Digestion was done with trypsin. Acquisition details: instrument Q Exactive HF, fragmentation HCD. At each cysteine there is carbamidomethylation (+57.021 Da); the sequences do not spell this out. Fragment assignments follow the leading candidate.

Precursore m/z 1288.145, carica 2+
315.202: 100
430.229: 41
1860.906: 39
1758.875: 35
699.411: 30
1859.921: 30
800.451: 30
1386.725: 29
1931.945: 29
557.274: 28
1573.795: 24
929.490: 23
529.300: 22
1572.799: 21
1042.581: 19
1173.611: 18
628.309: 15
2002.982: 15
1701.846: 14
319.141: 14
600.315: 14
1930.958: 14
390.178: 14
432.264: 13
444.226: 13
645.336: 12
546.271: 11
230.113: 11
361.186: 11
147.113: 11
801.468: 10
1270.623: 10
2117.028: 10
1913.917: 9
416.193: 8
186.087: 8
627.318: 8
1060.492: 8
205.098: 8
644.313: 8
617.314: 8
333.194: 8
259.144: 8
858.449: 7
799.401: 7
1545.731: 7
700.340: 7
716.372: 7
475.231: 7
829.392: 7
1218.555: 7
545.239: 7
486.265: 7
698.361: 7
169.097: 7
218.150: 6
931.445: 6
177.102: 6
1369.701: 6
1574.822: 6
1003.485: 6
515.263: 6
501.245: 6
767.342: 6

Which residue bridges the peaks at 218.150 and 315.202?
Spacing 97.052 -> proline (P), residue mass 97.053.

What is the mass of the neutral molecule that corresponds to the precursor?
Using (m/z − 1.00728) × 2, the mass is 2574.275 Da.

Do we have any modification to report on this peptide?
Modifications to report: none.

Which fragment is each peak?
y1	147.113
PA internal	169.097
GF-CO internal	177.102
NA internal	186.087
GF internal	205.098
y2	218.150
ATG internal	230.113
y3	315.202
GFN internal	319.141
GVGF internal	361.186
GFNA internal	390.178
y4	430.229
y5	529.300
b6-NH3	557.274
b7-H2O	627.318
b7-NH3	628.309
b7	645.336
b8-H2O	698.361
y7	699.411
b8	716.372
b9-H2O	799.401
y8	800.451
y9	929.490
b11	1003.485
y10	1042.581
y11	1173.611
b13-H2O	1270.623
y13-NH3	1369.701
y13	1386.725
y14	1572.799
y14 13C	1573.795
y15	1701.846
y16	1758.875
y17	1859.921
y18-NH3	1913.917
y18	1930.958

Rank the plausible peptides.
VGVGFNAATGEWVNMLETGIVDPAK
Confidence: 0.99
Other possibilities: none found

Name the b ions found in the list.
b7, b8 and b11.